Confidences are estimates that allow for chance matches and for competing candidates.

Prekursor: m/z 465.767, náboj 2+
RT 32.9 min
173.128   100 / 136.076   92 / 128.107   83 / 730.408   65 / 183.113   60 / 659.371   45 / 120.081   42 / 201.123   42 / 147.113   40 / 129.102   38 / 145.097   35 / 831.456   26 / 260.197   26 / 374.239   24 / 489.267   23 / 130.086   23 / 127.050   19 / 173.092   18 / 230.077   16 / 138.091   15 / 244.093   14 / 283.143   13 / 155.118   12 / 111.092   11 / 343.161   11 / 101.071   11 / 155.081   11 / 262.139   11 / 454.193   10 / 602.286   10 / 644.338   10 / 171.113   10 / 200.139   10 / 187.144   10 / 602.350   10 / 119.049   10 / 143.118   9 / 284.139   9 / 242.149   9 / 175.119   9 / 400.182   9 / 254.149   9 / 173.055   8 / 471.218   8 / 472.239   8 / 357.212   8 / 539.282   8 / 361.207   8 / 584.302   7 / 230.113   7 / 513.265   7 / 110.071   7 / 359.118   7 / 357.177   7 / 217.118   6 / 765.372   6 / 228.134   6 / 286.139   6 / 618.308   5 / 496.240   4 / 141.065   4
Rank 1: VTAGLDNLK [near certain]
Modifications: none
Chemical formula: C40H71N11O14
Matched intensity: 60%
Bond coverage: 8 of 8
Taxon: Synechococcus elongatus
Order not shown by the fragments: none
Peak identities:
  129.102 y1-H2O
  130.086 y1-NH3
  143.118 internal GL-CO
  145.097 internal TA-CO
  147.113 y1
  155.081 internal TA-H2O
  171.113 internal GL
  173.092 internal TA
  173.128 a2
  183.113 b2-H2O
  200.139 internal NL-CO
  201.123 b2
  228.134 internal NL
  230.077 internal DN
  230.113 internal TAG
  242.149 internal AGL
  254.149 b3-H2O
  260.197 y2
  286.139 internal GLD
  343.161 internal LDN
  357.177 internal AGLD
  357.212 y3-NH3
  374.239 y3
  400.182 internal GLDN
  472.239 y4-NH3
  489.267 y4
  539.282 b6-H2O
  602.350 y5
  659.371 y6
  730.408 y7
  831.456 y8

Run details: The sample under study is from Synechococcus elongatus PCC 7942 = FACHB-805. Experimental condition: strain: PCC 7942; material: isolated thylakoid membranes; genotype: wild type; medium: BG11; treatment: growth light (40 µmol photons m-2 s-1); time: 14 days. Enzymatic digestion was performed using trypsin. These spectra were measured on Q Exactive.